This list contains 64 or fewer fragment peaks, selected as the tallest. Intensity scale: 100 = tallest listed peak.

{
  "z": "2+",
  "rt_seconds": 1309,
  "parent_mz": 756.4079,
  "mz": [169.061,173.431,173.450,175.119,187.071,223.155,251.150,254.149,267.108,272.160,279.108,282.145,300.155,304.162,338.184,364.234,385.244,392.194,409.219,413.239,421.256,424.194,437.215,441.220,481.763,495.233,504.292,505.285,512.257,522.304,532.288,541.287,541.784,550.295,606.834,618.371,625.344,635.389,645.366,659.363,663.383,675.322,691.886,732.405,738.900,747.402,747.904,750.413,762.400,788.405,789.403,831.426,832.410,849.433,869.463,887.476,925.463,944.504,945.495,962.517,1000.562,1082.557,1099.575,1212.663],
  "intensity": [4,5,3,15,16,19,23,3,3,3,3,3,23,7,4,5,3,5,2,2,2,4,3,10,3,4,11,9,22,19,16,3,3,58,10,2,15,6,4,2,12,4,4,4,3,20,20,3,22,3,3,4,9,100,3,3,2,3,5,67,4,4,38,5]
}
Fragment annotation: 175.119 [y1], 304.162 [y2], 441.220 [y3], 512.257 [y4], 625.344 [y5], 762.400 [y6], 849.433 [y7], 962.517 [y8], 481.763 [y8(2+)], 1099.575 [y9], 1212.663 [y10], 606.834 [y10(2+)], 691.886 [y12(2+)], 187.071 [b2], 300.155 [b3], 413.239 [b4], 550.295 [b5], 663.383 [b6], 750.413 [b7], 887.476 [b8], 1000.562 [b9], 424.194 [y3-NH3], 495.233 [y4-NH3], 831.426 [y7-H2O], 832.410 [y7-NH3], 944.504 [y8-H2O], 945.495 [y8-NH3], 1082.557 [y9-NH3], 541.287 [y9-H2O(2+)], 541.784 [y9-NH3(2+)], 169.061 [b2-H2O], 282.145 [b3-H2O], 532.288 [b5-H2O], 645.366 [b6-H2O], 732.405 [b7-H2O], 869.463 [b8-H2O], 272.160 [a3], 385.244 [a4], 522.304 [a5], 635.389 [a6], 747.402 [precursor-H2O(2+)], 223.155 [LH-CO internal], 251.150 [LH internal], 267.108 [HE internal], 338.184 [HIS internal], 364.234 [LLH internal], 409.219 [SHIA internal], 421.256 [GLLH internal], 747.904 [precursor-H2O(2+) isotope]
Best candidate: EGLLHISHIAHER
Match confidence: 99%
Alternatives: none
Mods: none
Formula: C66H106N22O19
Calculated mass: 1510.8005 Da
Mass error: +0.5 ppm
Share of listed intensity explained: 91%
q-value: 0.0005
Protein: Polyribonucleotide nucleotidyltransferase (pnp, Q18BI4)
Position in protein: 648-660
Measured neutral mass: 1510.801 Da
Residues whose order the peaks leave open: none

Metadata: The sample is from Clostridioides difficile 630. Experimental condition: strain: 630; material: cell lysate; extract: RNA-bait pull-down eluate (streptavidin beads). Proteins were digested with trypsin. Which instrument and fragmentation? Orbitrap Fusion and HCD.